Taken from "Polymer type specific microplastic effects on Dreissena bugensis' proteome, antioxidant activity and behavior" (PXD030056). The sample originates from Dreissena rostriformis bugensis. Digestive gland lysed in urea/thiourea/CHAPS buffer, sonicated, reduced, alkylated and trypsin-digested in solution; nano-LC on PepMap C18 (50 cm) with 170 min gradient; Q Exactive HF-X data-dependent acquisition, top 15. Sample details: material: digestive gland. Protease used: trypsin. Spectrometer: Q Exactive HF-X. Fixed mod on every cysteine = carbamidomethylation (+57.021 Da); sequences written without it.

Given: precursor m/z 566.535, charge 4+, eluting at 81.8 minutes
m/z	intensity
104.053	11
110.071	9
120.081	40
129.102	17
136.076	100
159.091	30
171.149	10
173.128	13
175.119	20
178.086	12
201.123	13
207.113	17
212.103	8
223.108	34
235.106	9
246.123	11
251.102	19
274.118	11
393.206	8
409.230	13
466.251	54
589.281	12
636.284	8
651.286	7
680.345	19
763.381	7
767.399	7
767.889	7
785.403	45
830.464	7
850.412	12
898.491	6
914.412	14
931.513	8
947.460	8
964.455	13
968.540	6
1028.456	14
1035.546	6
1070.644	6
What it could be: {"GKDNALMPNWTHIPVGYHGR": "90%"}
Intensity explained: 40%
Cleavages seen: 5 of 19
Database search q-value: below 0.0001
Observed mass: 2262.111 Da
Order taken from the database: G1-T11, P14-V15, G16-G19
Marked peaks:
104.053	11	immonium M
110.071	9	immonium H
120.081	40	?
129.102	17	?
136.076	100	immonium Y
159.091	30	immonium W
171.149	10	?
173.128	13	?
175.119	20	y1
178.086	12	?
201.123	13	?
207.113	17	?
212.103	8	?
223.108	34	?
235.106	9	b5-NH3++
246.123	11	?
251.102	19	?
274.118	11	?
393.206	8	y7++
409.230	13	?
466.251	54	?
589.281	12	y5
636.284	8	int(PNWTH)
651.286	7	?
680.345	19	?
763.381	7	?
767.399	7	?
767.889	7	?
785.403	45	y7
830.464	7	?
850.412	12	?
898.491	6	y8
914.412	14	?
931.513	8	?
947.460	8	?
964.455	13	?
968.540	6	?
1028.456	14	?
1035.546	6	y9
1070.644	6	?
Probably mixed in: YSFSWNSM(ox)DVGPHR (3+, m/z 566.92): b2 251.10, y3 409.23, y4 466.25, y6 680.35, y8 914.41, y9 1028.46